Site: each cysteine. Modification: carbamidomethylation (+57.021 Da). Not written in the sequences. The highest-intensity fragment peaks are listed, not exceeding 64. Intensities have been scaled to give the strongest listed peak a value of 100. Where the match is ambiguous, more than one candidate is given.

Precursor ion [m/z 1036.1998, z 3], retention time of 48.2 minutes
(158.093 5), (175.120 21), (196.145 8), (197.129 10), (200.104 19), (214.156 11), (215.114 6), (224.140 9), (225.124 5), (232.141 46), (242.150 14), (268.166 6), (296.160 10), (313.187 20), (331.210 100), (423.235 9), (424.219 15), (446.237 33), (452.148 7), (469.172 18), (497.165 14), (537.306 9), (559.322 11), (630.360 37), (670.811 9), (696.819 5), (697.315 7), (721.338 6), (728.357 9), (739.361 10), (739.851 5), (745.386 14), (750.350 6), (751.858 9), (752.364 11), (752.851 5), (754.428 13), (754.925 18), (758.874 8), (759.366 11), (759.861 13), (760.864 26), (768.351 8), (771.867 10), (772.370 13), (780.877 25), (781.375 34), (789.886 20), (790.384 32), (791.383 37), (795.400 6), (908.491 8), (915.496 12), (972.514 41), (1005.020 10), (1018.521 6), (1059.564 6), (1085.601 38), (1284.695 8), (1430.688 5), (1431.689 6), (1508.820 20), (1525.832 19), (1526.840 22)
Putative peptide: (ac)-WEFLQDGEKIHRQLAQLGGLDALDVGR
Certainty: 90%
PTMs: acetylation on the N-terminus
Calculated mass: 3105.5996 Da
Matched intensity: 50%
Backbone bonds with an ion: 12 of 26
Taxon: Homo sapiens
Order not fixed by the main ion series: W1-R12, Q13-L14, A15-Q16, G19-L20
Assigned peaks:
158.093,y1-NH3
175.120,y1
200.104,AQ internal
214.156,LQ-CO internal
215.114,y2-NH3
232.141,y2
242.150,LQ internal
313.187,QLA internal
331.210,y3
446.237,y4
559.322,y5
630.360,y6
728.357,y7-NH3
745.386,y7
915.496,y9
972.514,y10
1085.601,y11
1284.695,y13
1508.820,y15-NH3
1525.832,y15
1526.840,y15 iso1

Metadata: organism=Homo sapiens. The protease here was trypsin. The method of fragmentation was HCD.